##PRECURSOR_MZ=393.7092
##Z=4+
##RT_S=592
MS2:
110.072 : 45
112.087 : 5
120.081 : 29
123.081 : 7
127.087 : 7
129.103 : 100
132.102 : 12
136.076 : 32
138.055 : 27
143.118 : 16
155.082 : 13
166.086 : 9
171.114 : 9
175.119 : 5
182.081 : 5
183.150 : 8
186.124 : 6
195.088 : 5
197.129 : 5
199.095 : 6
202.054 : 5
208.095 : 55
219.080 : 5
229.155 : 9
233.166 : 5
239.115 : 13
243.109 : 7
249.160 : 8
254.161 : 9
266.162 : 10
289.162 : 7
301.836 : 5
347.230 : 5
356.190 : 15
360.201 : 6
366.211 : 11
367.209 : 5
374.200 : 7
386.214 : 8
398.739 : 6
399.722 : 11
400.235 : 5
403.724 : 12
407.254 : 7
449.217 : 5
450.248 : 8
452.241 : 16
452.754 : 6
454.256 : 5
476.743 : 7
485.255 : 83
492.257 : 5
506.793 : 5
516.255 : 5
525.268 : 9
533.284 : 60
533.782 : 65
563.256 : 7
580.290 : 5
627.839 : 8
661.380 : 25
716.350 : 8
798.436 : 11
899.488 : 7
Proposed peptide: VAM[Oxidation]GGQITHKPRNF
Match confidence: confident, 99%
Modifications: oxidation on M3
Elemental formula: C68H110N22O19S
Share of listed intensity explained: 28%
Bond coverage: 8 of 13
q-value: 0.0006
Source protein: Putative Nitrite oxidoreductase, cytochrome c containing membrane subunit (NITMOv2_3640, A0A0K2GHE3)
Residues: 335-348
Taxon: Nitrospira moscoviensis
Neutral mass: 1570.808 Da
Order not shown by the fragments: V1-A2, G4-Q6, P11-N13
Peak labels:
110.072	H immonium
112.087	R-NH3 immonium
120.081	F immonium
143.118	a2
166.086	y1
171.114	b2
243.109	GGQ internal
367.209	THK internal
399.722	y6 2+
450.248	y7 2+
506.793	y8 2+
516.255	y4-NH3
533.284	y4
627.839	y11 2+
661.380	y5
798.436	y6
899.488	y7

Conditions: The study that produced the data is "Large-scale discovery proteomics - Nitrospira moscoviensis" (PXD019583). The analysed material came from Nitrospira moscoviensis. Protein cleavage by chymotrypsin. Instrument of acquisition: Q Exactive.